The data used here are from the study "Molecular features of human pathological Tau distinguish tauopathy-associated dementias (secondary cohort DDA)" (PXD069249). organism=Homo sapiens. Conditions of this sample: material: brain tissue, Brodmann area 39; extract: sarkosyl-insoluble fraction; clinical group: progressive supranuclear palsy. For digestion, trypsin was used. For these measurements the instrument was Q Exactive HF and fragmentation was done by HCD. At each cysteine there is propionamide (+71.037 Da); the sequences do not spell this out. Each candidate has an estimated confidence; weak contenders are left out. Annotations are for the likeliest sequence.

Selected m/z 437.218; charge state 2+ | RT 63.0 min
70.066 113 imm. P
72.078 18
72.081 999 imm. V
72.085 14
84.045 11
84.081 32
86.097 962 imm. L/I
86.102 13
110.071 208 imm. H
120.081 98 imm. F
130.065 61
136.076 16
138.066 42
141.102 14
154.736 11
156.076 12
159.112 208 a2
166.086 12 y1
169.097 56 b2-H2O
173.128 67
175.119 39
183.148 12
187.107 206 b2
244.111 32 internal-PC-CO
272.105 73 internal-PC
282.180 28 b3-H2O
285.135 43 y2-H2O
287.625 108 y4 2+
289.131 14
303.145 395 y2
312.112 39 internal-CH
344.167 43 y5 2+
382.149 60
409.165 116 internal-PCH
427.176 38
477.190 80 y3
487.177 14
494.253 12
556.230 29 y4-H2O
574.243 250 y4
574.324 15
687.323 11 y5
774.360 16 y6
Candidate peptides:
#1 VSLPCHF (99%)
PTMs: only the fixed ones | Monoisotopic mass: 872.4215 Da | Explained intensity: 89% | Source protein: Versican core protein (VCAN, P13611) | Position in protein: 40-46 | Organism: Homo sapiens | Observed mass: 872.421 Da | Specificity: one end was not made by the enzyme